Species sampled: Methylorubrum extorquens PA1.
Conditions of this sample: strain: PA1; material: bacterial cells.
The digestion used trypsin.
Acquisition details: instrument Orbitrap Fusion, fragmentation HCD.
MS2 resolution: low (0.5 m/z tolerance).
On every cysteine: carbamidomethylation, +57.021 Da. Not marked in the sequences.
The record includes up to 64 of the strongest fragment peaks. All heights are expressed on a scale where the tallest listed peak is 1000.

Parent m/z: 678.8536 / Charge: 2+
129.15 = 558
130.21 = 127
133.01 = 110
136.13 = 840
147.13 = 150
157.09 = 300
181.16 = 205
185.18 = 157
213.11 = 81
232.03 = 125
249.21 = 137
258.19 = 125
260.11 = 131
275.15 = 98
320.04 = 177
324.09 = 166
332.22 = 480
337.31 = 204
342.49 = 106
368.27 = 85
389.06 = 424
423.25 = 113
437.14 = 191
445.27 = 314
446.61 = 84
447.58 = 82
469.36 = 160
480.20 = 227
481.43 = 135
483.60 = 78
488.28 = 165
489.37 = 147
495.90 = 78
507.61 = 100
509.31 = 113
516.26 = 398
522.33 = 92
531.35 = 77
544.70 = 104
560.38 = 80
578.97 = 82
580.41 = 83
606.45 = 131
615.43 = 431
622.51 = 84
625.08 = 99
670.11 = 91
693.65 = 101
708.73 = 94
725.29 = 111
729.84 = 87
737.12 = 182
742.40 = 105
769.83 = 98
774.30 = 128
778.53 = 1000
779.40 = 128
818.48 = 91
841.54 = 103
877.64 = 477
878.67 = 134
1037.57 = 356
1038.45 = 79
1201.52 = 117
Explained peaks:
129.15 a1
136.13 imm(Y)
147.13 y1
157.09 b1
258.19 y2-NH3
275.15 y2
320.04 b2
332.22 y3
445.27 y4
480.20 b3
516.26 y5
615.43 y6
670.11 precursor-H2O++
742.40 b5
778.53 y7
779.40 y7 iso1
841.54 b6
877.64 y8
878.67 y8 iso1
1037.57 y9
1038.45 y9 iso1
Assignment: [Carbamyl]-LYCVYVAIGQK
How sure: 80%
Close rivals: other, probability 20%
Measured neutral mass: 1355.693 Da